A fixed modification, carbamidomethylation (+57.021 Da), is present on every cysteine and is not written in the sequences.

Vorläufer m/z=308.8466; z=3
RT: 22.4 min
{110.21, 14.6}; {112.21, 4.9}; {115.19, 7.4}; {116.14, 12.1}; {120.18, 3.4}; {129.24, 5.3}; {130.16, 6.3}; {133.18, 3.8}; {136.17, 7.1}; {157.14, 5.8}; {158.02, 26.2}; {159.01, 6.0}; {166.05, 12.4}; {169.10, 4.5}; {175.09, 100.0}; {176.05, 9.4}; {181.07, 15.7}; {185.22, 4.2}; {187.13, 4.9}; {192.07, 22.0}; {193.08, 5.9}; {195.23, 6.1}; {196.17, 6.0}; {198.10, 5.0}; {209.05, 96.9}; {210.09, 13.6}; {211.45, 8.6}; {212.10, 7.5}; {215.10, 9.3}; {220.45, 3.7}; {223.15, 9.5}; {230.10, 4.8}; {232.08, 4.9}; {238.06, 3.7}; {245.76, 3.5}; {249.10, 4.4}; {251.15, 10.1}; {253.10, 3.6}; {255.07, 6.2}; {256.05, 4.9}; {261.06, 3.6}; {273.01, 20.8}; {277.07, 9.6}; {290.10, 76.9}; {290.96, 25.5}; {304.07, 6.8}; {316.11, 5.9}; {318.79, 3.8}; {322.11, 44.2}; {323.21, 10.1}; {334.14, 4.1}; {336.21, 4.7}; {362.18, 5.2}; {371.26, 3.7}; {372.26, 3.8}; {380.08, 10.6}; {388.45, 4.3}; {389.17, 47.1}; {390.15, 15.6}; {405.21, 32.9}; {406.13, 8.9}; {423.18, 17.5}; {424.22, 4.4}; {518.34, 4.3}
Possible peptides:
#1 AHITLVDR: 0.99
Calculated monoisotopic mass: 923.5189 Da | Precursor mass error: -1.0 ppm | Matched intensity: 56% | Cleavages seen: 6 of 7 | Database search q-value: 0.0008 | Measured neutral mass: 923.518 Da
Ions assigned:
{110.21, 14.6} <unknown>; {112.21, 4.9} <unknown>; {115.19, 7.4} <unknown>; {116.14, 12.1} <unknown>; {120.18, 3.4} <unknown>; {129.24, 5.3} <unknown>; {130.16, 6.3} <unknown>; {133.18, 3.8} <unknown>; {136.17, 7.1} <unknown>; {157.14, 5.8} <unknown>; {158.02, 26.2} <y1-NH3>; {159.01, 6.0} <unknown>; {166.05, 12.4} <unknown>; {169.10, 4.5} <unknown>; {175.09, 100.0} <y1>; {176.05, 9.4} <unknown>; {181.07, 15.7} <a2>; {185.22, 4.2} <unknown>; {187.13, 4.9} <unknown>; {192.07, 22.0} <unknown>; {193.08, 5.9} <unknown>; {195.23, 6.1} <unknown>; {196.17, 6.0} <unknown>; {198.10, 5.0} <unknown>; {209.05, 96.9} <b2>; {210.09, 13.6} <unknown>; {211.45, 8.6} <unknown>; {212.10, 7.5} <unknown>; {215.10, 9.3} <unknown>; {220.45, 3.7} <unknown>; {223.15, 9.5} <unknown>; {230.10, 4.8} <unknown>; {232.08, 4.9} <unknown>; {238.06, 3.7} <unknown>; {245.76, 3.5} <unknown>; {249.10, 4.4} <unknown>; {251.15, 10.1} <unknown>; {253.10, 3.6} <unknown>; {255.07, 6.2} <unknown>; {256.05, 4.9} <unknown>; {261.06, 3.6} <unknown>; {273.01, 20.8} <unknown>; {277.07, 9.6} <unknown>; {290.10, 76.9} <y2>; {290.96, 25.5} <unknown>; {304.07, 6.8} <unknown>; {316.11, 5.9} <unknown>; {318.79, 3.8} <unknown>; {322.11, 44.2} <b3>; {323.21, 10.1} <unknown>; {334.14, 4.1} <unknown>; {336.21, 4.7} <unknown>; {362.18, 5.2} <unknown>; {371.26, 3.7} <unknown>; {372.26, 3.8} <unknown>; {380.08, 10.6} <unknown>; {388.45, 4.3} <unknown>; {389.17, 47.1} <y3>; {390.15, 15.6} <y3 13C>; {405.21, 32.9} <b4-H2O>; {406.13, 8.9} <b4-H2O 13C>; {423.18, 17.5} <b4>; {424.22, 4.4} <b4 13C>; {518.34, 4.3} <unknown>

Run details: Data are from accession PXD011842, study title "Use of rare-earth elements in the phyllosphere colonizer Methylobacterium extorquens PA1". The sample analysed here came from Methylorubrum extorquens PA1. Sample conditions: strain: PA1; material: bacterial cells. Protease used: trypsin. Mass spectrometer: Orbitrap Fusion. Fragmentation method: HCD. Fragments were measured at unit resolution, so match them within 0.5 m/z.